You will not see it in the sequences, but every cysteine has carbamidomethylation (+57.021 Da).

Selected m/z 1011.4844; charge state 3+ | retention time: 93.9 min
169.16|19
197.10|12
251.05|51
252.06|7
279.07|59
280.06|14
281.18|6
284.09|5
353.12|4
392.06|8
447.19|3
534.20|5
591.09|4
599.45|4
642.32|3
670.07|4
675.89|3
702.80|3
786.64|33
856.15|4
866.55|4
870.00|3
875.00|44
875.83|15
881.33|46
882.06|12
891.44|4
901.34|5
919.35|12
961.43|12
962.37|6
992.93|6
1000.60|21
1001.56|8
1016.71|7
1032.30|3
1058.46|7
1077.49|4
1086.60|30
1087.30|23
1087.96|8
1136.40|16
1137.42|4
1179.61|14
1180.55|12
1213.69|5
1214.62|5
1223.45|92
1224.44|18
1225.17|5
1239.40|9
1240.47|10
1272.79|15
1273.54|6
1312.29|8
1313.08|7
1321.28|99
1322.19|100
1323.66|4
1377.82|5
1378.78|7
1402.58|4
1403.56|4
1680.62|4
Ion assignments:
mz,ion
251.05,a2
279.07,b2
392.06,b3
447.19,y4
534.20,y5
786.64,y21+++
881.33,y24+++
891.44,y15++
961.43,y8
962.37,y8 iso1
1000.60,y17++
1077.49,y19-H2O++
1086.60,y19++
1136.40,y20++
1179.61,y21++
1223.45,y22++
1239.40,y10
1272.79,y23++
1312.29,y24-H2O++
1321.28,y24++
1377.82,y25++
Candidate: MFIPVSSVGDAFGLTRDYDYTYSQATK
Reliability: 99%
Modified residues: none
Monoisotopic mass: 3031.4273 Da
Explained intensity: 55%
Residues whose order the peaks leave open: M1-F2, G9-D10, A11-F12, G13-D17, Y18-D19, Y20-Y22, Q24-K27

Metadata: Sample: Filifactor alocis. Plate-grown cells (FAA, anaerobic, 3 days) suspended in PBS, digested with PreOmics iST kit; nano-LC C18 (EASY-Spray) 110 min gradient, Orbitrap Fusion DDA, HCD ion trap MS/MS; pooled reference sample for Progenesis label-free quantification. Recorded for this sample: material: cells; medium: fastidious anaerobe agar; time: 3 days; extract: tryptic digest (PreOmics iST). Enzyme used for proteolysis: trypsin. Fragmentation: HCD; instrument: Orbitrap Fusion. Fragment m/z values are accurate only to about 0.5.